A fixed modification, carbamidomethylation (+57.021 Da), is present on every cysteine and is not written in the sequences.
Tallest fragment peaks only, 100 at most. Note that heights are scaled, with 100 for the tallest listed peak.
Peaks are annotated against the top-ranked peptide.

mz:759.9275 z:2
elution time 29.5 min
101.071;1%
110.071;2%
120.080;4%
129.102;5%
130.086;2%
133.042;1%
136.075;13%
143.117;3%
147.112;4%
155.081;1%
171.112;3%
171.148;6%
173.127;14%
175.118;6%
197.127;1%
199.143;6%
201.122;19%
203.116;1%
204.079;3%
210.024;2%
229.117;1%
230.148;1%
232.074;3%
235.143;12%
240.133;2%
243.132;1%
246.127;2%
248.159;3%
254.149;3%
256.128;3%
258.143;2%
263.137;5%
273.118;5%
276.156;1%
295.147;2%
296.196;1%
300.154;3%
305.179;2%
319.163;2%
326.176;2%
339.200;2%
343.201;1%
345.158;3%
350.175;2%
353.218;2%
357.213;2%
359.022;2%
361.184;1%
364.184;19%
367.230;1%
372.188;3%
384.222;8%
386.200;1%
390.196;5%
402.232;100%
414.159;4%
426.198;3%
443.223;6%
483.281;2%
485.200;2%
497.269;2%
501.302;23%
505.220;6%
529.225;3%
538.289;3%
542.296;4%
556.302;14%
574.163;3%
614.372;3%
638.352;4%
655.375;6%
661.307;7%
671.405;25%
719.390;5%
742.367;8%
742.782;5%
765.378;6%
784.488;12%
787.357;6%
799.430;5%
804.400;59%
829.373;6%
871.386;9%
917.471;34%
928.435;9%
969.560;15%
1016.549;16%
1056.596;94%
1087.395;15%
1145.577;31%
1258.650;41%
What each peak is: 101.071 -> imm Q | 129.102 -> y1-H2O | 130.086 -> y1-NH3 | 136.075 -> imm Y | 143.117 -> int LG-CO | 147.112 -> y1 | 155.081 -> int PG | 171.112 -> int LG | 173.127 -> a2 | 197.127 -> int VP | 201.122 -> b2 | 230.148 -> y2-H2O | 235.143 -> int VY-CO | 248.159 -> y2 | 254.149 -> int VPG | 256.128 -> int PGT | 263.137 -> int VY | 273.118 -> int SGQ | 305.179 -> y3 | 364.184 -> b3 | 367.230 -> int GIVP | 372.188 -> int VSGQ | 384.222 -> y4-H2O | 386.200 -> int SGQL | 402.232 -> y4 | 501.302 -> y5 | 671.405 -> y7 | 784.488 -> y8 | 969.560 -> y10 | 1056.596 -> y11
Proposed sequence: TVYVSGQLGIVPGTK (prob. 99%)
Elemental formula: C69H115N17O21; Calculated mass: 1517.8453 Da; Error: -3.2 ppm; Explained intensity: 50%; Cleavages seen: 11 of 14; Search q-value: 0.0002; Measured neutral mass: 1517.840 Da; Order not fixed by the main ion series: T1-V2, G6-Q7, G9-I10

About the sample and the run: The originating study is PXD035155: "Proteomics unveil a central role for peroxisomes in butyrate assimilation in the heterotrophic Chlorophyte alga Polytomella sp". The sample was obtained from Polytomella sp. SAG 198.80. The protease used was trypsin. The mass spectrometer used for acquisition was Q Exactive HF.